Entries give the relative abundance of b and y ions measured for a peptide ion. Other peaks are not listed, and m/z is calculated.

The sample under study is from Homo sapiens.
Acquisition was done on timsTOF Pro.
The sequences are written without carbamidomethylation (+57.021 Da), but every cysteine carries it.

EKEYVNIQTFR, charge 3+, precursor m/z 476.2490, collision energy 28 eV
387.187 100 b3
423.235 43 y3
551.294 38 y4
649.319 19 b5
664.378 11 y5
763.362 70 b6
778.421 53 y6

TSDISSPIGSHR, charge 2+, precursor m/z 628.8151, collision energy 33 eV
304.114 61 b3
399.210 78 y3
456.231 91 y4
569.315 61 y5
591.262 70 b6
666.368 99 y6
753.400 100 y7
840.432 76 y8
953.516 49 y9
1068.543 45 y10
1082.511 51 b11

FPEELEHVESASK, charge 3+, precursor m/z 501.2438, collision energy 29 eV
234.145 55 y2
305.182 12 y3
379.196 33 y7++
392.214 24 y4
491.237 20 b8++
500.259 45 y9++
503.214 35 b4
521.257 100 y5
555.759 33 b9++
564.780 57 y10++
599.275 38 b10++
616.298 12 b5
620.325 52 y6
629.302 25 y11++
677.828 29 y12++
745.340 18 b6
757.384 33 y7
882.399 14 b7
886.427 20 y8
981.468 30 b8
999.511 10 y9
1128.553 12 y10
1257.596 5 y11
1268.579 19 b11

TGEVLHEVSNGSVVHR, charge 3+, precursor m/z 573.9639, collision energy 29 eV
288.119 26 b3
312.178 15 y2
319.169 20 b6++
327.688 20 y6++
383.690 19 b7++
384.709 28 y7++
387.187 29 b4
411.246 35 y3
428.225 19 y8++
433.224 10 b8++
500.271 6 b5
510.315 100 y4
533.762 16 b10++
562.273 10 b11++
597.347 70 y5
605.789 19 b12++
610.810 66 y11++
637.330 21 b6
654.368 49 y6
667.352 28 y12++
716.886 12 y13++
766.373 14 b7
768.411 18 y7
773.386 10 b15++
781.408 25 y14++
809.918 16 y15++
855.443 14 y8
865.441 15 b8
952.473 5 b9
954.512 10 y9
1066.516 12 b10
1083.554 15 y10
1123.538 9 b11
1210.570 6 b12
1220.613 3 y11

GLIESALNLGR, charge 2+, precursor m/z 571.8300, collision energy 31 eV
345.224 40 y3
459.267 76 y4
572.352 63 y5
643.389 17 y6
684.393 30 b7
730.421 100 y7
859.463 45 y8
972.547 12 y9